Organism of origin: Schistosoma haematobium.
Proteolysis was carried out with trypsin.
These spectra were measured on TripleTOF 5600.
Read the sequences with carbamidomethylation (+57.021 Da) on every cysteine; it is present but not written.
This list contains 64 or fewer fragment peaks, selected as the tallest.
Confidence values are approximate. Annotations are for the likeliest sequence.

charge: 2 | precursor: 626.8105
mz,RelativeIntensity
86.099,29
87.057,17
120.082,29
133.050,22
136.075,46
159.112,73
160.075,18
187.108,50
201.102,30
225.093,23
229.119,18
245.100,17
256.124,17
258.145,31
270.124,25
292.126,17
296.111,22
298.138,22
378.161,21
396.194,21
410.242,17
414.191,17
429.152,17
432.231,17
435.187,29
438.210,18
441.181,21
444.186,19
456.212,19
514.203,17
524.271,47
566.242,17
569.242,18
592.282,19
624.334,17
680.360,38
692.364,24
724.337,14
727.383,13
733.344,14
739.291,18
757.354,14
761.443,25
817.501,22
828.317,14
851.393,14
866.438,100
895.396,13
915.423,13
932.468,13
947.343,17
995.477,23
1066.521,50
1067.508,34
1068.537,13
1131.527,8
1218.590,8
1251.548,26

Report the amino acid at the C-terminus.
Lysine, i.e. K.

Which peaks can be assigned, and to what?
136.075,immonium Y
159.112,a2
187.108,b2
258.145,b3
378.161,internal VDY
435.187,internal GVDY
444.186,internal AEWG
524.271,y4
680.360,y6
866.438,y7
995.477,y8
1066.521,y9
1067.508,y9 isotope

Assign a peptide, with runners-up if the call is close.
SVAEWGVDYVK (confidence 99%)

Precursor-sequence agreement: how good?
Theory gives m/z 626.8141; the error is then -5.7 ppm.

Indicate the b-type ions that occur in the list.
b2 and b3.

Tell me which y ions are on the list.
y4, y6, y7, y8 and y9.

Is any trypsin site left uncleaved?
The peptide contains none.